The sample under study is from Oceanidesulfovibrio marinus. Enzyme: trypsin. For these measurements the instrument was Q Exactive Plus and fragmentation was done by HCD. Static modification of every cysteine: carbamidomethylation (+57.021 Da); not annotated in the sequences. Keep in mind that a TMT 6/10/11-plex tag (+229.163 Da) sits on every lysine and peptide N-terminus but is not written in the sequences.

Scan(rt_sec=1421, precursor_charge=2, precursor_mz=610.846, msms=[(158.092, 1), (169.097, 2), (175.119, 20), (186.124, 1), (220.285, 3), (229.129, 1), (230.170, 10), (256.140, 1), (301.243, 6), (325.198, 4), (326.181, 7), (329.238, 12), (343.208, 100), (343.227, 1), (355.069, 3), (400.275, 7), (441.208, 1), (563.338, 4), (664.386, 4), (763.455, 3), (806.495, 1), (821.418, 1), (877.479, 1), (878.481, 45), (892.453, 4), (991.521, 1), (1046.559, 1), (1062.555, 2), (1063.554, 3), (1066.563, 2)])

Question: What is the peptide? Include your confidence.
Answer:
#1 VAYTVDPAR, secure, 99%

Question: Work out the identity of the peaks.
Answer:
* 175.119 = y1
* 343.208 = y3
* 821.418 = y7
* 892.453 = y8
* 329.238 = b1
* 400.275 = b2
* 563.338 = b3
* 664.386 = b4
* 763.455 = b5
* 878.481 = b6
* 158.092 = y1-17
* 229.129 = y2-17
* 325.198 = y3-18
* 326.181 = y3-17
* 441.208 = y4-17
* 301.243 = a1
* 169.097 = int(PA)
* 230.170 = whole tag

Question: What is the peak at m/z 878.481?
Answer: m/z 878.481 is identified as b6, representing the first 6 residues (VAYTVD), charge 1+.

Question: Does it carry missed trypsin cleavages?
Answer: None.

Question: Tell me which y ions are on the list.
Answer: y1, y3, y7 and y8.

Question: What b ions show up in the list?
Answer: b1, b2, b3, b4, b5 and b6.